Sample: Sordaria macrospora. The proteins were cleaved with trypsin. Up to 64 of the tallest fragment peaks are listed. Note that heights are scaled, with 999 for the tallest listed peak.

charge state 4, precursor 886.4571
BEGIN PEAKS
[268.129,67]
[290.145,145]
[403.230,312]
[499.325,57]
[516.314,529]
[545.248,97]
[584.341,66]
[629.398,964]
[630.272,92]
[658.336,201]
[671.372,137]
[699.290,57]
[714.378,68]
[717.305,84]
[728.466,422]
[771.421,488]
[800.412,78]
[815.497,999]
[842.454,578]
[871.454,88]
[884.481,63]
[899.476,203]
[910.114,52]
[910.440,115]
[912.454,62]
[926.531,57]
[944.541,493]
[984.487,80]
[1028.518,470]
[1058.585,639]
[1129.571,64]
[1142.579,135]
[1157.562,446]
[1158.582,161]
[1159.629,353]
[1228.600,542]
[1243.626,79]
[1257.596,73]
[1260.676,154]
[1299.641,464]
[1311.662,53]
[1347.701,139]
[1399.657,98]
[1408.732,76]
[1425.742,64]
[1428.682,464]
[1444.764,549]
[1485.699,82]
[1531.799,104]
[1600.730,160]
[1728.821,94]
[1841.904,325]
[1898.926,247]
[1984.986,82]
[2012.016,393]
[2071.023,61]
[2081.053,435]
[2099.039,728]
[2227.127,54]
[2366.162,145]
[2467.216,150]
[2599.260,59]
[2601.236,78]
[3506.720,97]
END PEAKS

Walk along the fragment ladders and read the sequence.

With m/z 886.4571 and charge 4+, the precursor has a neutral mass of 3541.799 Da.

y fragments, read from the C-terminus, starting with one water and one proton (19.018):
y2 290.145: +271.127 = possibly D + R (order not shown)
y3 403.230: +113.085 = L/I
y4 516.314: +113.084 = L/I
y5 629.398: +113.084 = L/I
y6 728.466: +99.068 = V
y7 815.497: +87.031 = S
y8 944.541: +129.044 = E
y9 1058.585: +114.044 = N
y10 1159.629: +101.044 = T
y11 1260.676: +101.047 = T
y12 1347.701: +87.025 = S
y13 1444.764: +97.063 = P
y14 1531.799: +87.035 = S
Last y ion to MH+: 2011.01 = a gap, not read here

From the N-terminus, the b series, with one proton (1.007) as its origin:
b? 545.248: +544.241 = a gap, not read here
b? 658.336: +113.088 = L/I
b? 771.421: +113.085 = L/I
b? 842.454: +71.033 = A
b? 899.476: +57.022 = G
b? 1028.518: +129.042 = E
b? 1157.562: +129.044 = E
b? 1228.600: +71.038 = A
b? 1299.641: +71.041 = A
b? 1428.682: +129.041 = E
b? 1485.699: +57.017 = G
b? 1600.730: +115.031 = D
b? 1728.821: +128.091 = K
b? 1841.904: +113.083 = L/I
b? 1898.926: +57.022 = G
b? 2012.016: +113.090 = L/I
b? 2099.039: +87.023 = S
b? 2599.260: +500.221 = a gap, not read here

That gives [544.241]LLAGEEAAEGDKLGLSPSTTNESVLLL[271.127]; these steps do not settle the rest. L is written for L/I.

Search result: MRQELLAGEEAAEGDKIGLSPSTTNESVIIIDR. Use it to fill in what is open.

544.241: MRQE, 544.243 by calculation
271.127: DR, 271.128 by calculation
Total: 3541.793 Da calculated, 3541.799 Da from the precursor.

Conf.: 99%
What each peak is: 290.15 -> y2, 403.23 -> y3, 516.31 -> y4, 629.40 -> y5, 728.47 -> y6, 815.50 -> y7, 944.54 -> y8, 1058.59 -> y9, 1159.63 -> y10, 1260.68 -> y11, 1347.70 -> y12, 1444.76 -> y13, 1531.80 -> y14, 545.25 -> b4, 658.34 -> b5, 771.42 -> b6, 842.45 -> b7, 899.48 -> b8, 1028.52 -> b9, 1157.56 -> b10, 1228.60 -> b11, 1299.64 -> b12, 1428.68 -> b13, 1485.70 -> b14, 1600.73 -> b15, 1728.82 -> b16, 1841.90 -> b17, 1898.93 -> b18, 2012.02 -> b19, 2099.04 -> b20, 2599.26 -> b25, 910.11 -> b26^3, 926.53 -> y8-H2O, 714.38 -> y13-NH3^2, 2227.13 -> y21-NH3, 912.45 -> b17-H2O^2, 2366.16 -> b23-H2O, 2467.22 -> b24-H2O, 1399.66 -> b27-NH3^2, 1129.57 -> a10, 630.27 -> internal-PSTTNE